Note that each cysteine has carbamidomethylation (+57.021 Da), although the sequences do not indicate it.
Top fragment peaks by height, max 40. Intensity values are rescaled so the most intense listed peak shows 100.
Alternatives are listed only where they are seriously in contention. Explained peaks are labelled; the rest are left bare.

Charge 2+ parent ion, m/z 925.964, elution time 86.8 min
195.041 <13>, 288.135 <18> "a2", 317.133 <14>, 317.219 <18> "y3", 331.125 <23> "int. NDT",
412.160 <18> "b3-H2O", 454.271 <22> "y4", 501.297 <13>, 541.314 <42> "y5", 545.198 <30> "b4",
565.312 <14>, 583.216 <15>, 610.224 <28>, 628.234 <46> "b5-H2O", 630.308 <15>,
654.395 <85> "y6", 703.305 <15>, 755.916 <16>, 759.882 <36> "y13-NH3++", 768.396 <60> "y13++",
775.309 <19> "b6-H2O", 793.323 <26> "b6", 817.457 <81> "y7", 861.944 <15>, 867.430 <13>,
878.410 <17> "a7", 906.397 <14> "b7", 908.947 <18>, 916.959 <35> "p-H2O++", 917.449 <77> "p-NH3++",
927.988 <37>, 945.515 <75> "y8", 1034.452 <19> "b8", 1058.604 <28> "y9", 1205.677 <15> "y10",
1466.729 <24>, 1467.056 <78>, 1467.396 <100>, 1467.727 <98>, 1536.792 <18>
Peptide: EWNDTFLQYLSHIGK (99%)
Modified residues: none; Molecular formula: C86H123N21O25; Theoretical neutral mass: 1849.8999 Da; Bonds covered: 10 of 14; Neutral mass: 1849.913 Da

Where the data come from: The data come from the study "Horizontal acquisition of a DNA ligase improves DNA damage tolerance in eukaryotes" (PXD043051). The material is from Adineta vaga. Conditions of this sample: material: whole animal soluble protein extract. The protease here was trypsin. These spectra were measured on timsTOF Pro.